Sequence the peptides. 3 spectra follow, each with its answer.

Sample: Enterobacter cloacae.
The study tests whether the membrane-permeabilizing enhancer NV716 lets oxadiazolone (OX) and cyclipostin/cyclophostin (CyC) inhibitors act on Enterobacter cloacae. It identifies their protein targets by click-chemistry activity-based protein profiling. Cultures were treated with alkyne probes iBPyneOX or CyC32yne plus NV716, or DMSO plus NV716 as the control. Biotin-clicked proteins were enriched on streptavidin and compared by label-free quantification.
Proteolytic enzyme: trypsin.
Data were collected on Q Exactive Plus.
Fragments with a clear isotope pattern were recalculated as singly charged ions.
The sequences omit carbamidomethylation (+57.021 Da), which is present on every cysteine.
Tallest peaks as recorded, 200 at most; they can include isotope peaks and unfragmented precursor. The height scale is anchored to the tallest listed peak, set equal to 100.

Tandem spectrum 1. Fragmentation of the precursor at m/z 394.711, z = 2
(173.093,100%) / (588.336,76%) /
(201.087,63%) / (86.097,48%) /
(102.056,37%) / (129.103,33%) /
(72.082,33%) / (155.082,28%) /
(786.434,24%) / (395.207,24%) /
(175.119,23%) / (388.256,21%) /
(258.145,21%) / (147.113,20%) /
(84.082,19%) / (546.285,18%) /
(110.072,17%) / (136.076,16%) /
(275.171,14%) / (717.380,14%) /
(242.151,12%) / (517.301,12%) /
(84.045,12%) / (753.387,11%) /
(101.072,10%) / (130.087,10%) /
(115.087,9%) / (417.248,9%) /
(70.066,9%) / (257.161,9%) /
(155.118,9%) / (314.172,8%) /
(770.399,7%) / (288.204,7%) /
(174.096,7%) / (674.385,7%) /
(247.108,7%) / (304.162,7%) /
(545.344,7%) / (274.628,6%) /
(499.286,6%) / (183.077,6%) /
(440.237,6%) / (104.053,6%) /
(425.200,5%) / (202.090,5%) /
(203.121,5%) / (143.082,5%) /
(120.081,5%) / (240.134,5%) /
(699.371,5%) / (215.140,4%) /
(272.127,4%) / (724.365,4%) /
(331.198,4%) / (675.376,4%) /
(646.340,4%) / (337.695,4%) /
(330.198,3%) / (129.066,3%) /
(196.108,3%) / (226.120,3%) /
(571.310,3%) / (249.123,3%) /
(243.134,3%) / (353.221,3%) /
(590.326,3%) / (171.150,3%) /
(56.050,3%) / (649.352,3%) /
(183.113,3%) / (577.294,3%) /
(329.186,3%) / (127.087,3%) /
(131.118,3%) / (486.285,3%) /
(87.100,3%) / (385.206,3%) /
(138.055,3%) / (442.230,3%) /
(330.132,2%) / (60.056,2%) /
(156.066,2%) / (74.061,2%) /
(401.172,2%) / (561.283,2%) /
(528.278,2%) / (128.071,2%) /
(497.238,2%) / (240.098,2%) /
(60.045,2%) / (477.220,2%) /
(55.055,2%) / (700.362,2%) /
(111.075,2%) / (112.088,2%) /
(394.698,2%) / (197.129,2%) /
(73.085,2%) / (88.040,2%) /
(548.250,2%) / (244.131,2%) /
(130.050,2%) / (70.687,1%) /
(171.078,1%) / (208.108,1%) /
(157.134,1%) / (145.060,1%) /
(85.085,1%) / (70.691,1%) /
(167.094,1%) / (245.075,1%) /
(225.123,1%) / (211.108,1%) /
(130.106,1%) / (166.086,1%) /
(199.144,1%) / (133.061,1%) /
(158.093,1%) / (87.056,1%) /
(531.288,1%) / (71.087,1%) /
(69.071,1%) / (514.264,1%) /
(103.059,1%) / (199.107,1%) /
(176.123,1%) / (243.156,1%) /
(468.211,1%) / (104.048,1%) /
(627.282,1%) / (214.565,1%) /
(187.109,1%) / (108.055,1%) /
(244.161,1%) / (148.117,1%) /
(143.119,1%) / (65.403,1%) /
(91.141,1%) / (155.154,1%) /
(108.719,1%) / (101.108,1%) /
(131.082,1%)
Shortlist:
#1 AEAELQK (prob. 99%)
Modified residues: none
Bonds covered: 6 of 6
Order not fixed by the main ion series: none
Peak annotations: imm(E-H2O) 84.045, imm(K-NH3) 84.082, imm(K-NH3)+i 85.085, imm(L/I) 86.097, imm(L/I)+i 87.100, imm(Q) 101.072, imm(K) 101.108, imm(E) 102.056, imm(E)+i 103.059, y1-H2O 129.103, y1-NH3 130.087, y1-H2O+i 130.106, y1 147.113, y1+i 148.117, a2 173.093, a2+i 174.096, b2-H2O 183.077, b2 201.087, b2+i 202.090, internal-EL-CO 215.140, internal-EL-H2O 225.123, internal-LQ 242.151, internal-EL 243.134, internal-LQ+i 243.156, a3 244.131, y2-H2O 257.161, y2-NH3 258.145, b3 272.127, y2 275.171, internal-AEL 314.172, internal-EAE 330.132, y3 388.256, b4 401.172, internal-AELQ 442.230, y4-H2O 499.286, y4 517.301, y5-NH3 571.310, y5 588.336, y6-H2O 699.371, y6 717.380

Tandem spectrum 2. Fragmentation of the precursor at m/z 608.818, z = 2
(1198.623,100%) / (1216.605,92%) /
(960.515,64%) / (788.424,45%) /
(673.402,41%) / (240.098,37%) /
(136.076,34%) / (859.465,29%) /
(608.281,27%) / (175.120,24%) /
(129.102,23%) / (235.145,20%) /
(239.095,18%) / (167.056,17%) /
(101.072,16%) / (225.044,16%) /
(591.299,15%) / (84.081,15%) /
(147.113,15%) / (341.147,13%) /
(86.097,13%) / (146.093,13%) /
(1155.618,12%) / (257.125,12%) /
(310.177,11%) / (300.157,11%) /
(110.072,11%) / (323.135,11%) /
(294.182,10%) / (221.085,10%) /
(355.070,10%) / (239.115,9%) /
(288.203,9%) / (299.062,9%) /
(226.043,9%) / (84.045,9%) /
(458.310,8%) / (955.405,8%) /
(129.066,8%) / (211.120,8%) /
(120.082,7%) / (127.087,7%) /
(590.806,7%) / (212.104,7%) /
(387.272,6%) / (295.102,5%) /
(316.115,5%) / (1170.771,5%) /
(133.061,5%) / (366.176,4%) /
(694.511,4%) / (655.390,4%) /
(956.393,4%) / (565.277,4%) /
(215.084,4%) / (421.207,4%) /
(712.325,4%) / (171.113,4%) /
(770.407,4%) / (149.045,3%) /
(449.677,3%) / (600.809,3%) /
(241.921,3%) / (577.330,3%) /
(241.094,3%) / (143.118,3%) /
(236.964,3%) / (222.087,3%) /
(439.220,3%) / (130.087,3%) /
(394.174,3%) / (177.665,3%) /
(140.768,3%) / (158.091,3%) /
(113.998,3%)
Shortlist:
#1 QQTADSQAVIR (prob. 99%)
Modified residues: none
Bonds covered: 8 of 10
Source protein: D-ribose pyranase (rbsD, A0A7H8UB85)
Location: 111-121
Organism: Enterobacter cloacae
Order not fixed by the main ion series: S6-Q7
Peak annotations: imm(Q-NH3) 84.045, imm(L/I) 86.097, a1 101.072, y1-NH3 158.091, y1 175.120, b2-H2O 239.115, b2-NH3 240.098, b2 257.125, y2 288.203, b3-NH3 341.147, y3 387.272, y4 458.310, y6-H2O 655.390, y6 673.402, y7 788.424, y8 859.465, y9 960.515

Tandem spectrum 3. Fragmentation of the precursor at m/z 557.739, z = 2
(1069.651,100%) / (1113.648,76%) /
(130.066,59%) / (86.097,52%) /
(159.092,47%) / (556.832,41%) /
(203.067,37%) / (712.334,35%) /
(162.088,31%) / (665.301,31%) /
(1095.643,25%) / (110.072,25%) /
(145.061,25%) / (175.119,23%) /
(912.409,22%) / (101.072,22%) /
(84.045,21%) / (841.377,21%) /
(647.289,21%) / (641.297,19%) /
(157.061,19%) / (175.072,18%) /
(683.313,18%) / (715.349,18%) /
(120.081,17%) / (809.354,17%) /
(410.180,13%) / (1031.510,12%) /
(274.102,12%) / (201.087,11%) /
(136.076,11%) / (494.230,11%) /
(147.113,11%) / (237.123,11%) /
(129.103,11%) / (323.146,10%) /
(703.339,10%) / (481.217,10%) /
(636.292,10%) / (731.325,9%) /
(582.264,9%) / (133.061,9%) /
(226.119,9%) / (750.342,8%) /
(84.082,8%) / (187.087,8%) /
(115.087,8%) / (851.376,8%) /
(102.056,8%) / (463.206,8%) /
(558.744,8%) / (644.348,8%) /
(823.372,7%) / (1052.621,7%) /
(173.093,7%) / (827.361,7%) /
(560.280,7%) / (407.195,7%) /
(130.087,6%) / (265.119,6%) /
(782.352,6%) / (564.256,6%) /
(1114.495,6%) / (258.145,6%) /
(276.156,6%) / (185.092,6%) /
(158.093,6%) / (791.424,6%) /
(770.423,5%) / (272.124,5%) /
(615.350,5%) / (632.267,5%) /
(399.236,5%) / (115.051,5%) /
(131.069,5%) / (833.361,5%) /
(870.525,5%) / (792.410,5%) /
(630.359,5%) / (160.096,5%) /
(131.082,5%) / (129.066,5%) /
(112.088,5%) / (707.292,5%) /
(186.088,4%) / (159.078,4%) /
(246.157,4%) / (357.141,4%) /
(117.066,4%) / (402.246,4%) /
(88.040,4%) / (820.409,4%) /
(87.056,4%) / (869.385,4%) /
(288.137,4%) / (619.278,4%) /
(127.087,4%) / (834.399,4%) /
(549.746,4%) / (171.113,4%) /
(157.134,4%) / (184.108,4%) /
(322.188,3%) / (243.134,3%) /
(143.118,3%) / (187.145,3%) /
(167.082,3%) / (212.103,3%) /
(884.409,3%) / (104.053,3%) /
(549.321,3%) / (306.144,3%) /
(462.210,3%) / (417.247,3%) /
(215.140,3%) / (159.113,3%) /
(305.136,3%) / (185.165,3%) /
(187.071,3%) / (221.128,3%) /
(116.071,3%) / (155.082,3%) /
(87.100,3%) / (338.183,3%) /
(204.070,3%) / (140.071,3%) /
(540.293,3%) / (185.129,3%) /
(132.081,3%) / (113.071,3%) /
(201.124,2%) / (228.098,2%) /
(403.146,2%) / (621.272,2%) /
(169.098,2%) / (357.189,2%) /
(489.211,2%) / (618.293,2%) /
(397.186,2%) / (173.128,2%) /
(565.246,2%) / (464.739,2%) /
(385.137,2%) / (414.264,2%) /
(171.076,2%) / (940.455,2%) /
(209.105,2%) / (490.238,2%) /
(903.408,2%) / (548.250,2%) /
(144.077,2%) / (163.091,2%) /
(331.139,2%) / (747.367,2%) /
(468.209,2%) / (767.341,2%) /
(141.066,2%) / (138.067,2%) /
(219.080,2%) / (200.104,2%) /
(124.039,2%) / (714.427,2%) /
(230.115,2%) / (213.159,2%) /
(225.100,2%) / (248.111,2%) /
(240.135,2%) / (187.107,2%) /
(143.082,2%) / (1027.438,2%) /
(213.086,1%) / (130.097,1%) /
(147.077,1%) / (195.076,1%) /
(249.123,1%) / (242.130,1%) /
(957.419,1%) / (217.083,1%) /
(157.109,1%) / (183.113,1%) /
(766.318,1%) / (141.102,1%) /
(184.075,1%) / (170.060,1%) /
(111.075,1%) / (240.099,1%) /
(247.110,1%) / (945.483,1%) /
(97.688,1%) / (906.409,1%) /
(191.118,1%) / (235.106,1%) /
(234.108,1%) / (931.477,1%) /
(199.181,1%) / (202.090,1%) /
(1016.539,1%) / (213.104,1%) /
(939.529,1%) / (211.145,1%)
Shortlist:
#1 SDAEAFSMEK (prob. 99%)
Modified residues: none
Bonds covered: 9 of 9
Order not fixed by the main ion series: none
Peak annotations: imm(E-H2O) 84.045, imm(K-NH3) 84.082, imm(D) 88.040, imm(E) 102.056, imm(M) 104.053, imm(F) 120.081, y1-H2O 129.103, y1-NH3 130.087, y1 147.113, a2 175.072, b2 203.067, b2+i 204.070, y2-H2O 258.145, b3 274.102, y2 276.156, b4-H2O 385.137, b4 403.146, y3 407.195, y4 494.230, y5 641.297, y6 712.334, y7-H2O 823.372, y7 841.377, y8 912.409, y9 1027.438